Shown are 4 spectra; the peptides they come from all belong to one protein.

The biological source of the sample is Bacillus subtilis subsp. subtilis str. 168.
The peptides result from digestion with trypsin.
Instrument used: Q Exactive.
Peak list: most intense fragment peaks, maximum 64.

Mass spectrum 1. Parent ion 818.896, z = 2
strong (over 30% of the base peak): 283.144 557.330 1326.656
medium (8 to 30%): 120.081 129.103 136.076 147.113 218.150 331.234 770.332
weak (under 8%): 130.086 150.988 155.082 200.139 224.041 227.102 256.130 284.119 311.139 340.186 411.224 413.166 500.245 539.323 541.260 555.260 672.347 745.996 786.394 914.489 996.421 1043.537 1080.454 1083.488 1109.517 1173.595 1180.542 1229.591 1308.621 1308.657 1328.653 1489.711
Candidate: FYPGEEKNDPELAK
Confidence: near certain
Peak labels: {"y1 +K": 147.113, "y2 +A": 218.150, "y3 +L": 331.234, "y5 +PE": 557.330, "y7 +ND": 786.394, "y8 +K": 914.489, "y9 +E": 1043.537, "y11 +GE": 1229.591, "y12 +P": 1326.656, "y13 +Y": 1489.711, "b2 +FY": 311.139, "b9": 1080.454, "y1-H2O": 129.103, "y1-NH3": 130.086, "y2-H2O": 200.139, "y5-H2O": 539.323, "y12-H2O": 1308.657, "a2": 283.144, "int. PG": 155.082, "int. PE": 227.102, "int. PEL": 340.186, "int. PELA": 411.224, "int. PGEE": 413.166, "int. PGEEK": 541.260, "immonium F": 120.081, "immonium Y": 136.076}

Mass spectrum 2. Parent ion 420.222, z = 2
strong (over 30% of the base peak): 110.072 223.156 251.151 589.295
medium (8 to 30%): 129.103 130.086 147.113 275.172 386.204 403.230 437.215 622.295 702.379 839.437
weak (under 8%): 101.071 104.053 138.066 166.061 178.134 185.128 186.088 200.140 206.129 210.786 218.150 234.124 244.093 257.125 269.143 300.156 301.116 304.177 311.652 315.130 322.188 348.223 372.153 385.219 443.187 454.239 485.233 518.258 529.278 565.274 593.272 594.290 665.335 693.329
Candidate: HLADQGAK
Confidence: near certain
Peak labels: {"y1 +K": 147.113, "y2 +A": 218.150, "y3 +G": 275.172, "y4 +Q": 403.230, "y5 +D": 518.258, "y6 +A": 589.295, "y7 +L": 702.379, "b2 +HL": 251.151, "b3 +A": 322.188, "b4 +D": 437.215, "b5 +Q": 565.274, "b6 +G": 622.295, "b6^2": 311.652, "b7 +A": 693.329, "y1-H2O": 129.103, "y1-NH3": 130.086, "y2-H2O": 200.140, "y4-H2O": 385.219, "y4-NH3": 386.204, "b3-H2O": 304.177, "a2": 223.156, "a7": 665.335, "precursor": 839.437, "int. LA": 185.128, "int. QG": 186.088, "int. DQ": 244.093, "int. QGA": 257.125, "int. LAD": 300.156, "int. DQG": 301.116, "int. ADQ": 315.130, "int. ADQG": 372.153, "immonium Q": 101.071, "immonium H": 110.072}

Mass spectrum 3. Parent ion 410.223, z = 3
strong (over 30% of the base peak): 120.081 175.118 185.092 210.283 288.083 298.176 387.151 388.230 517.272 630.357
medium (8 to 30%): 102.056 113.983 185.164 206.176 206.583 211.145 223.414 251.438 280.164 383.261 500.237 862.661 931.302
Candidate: DGDVLVLENVR
Confidence: near certain
Peak labels: {"y1 +R": 175.118, "y3 +NV": 388.230, "y4 +E": 517.272, "y5 +L": 630.357, "b3 +DGD": 288.083, "b4 +V": 387.151, "b5 +L": 500.237, "immonium E": 102.056}

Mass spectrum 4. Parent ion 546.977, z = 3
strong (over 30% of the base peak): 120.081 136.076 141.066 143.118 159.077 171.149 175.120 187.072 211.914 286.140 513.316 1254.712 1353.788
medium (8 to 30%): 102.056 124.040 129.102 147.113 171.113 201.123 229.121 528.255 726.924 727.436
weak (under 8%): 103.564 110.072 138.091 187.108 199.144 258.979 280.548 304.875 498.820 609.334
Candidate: GEVVEELRLTPVAAR
Confidence: near certain
Peak labels: {"y1 +R": 175.120, "y5": 513.316, "y9^2": 498.820, "y11 +EE": 1254.712, "y12 +V": 1353.788, "y13^2 +V": 726.924, "b2 +GE": 187.072, "b3 +V": 286.140, "a2": 159.077, "int. VA-CO": 143.118, "int. VA": 171.113, "int. VV-CO": 171.149, "int. VV": 199.144, "int. EV-CO": 201.123, "int. EV": 229.121, "immonium E": 102.056}

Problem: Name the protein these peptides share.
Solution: Phosphoglycerate kinase (pgk, P40924).

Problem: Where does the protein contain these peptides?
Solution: HLADQGAK (46-53), GEVVEELRLTPVAAR (65-79), DGDVLVLENVR (108-118), FYPGEEKNDPELAK (119-132).

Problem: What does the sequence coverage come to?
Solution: The peptides include 48 of the 394 residues of the protein (12%).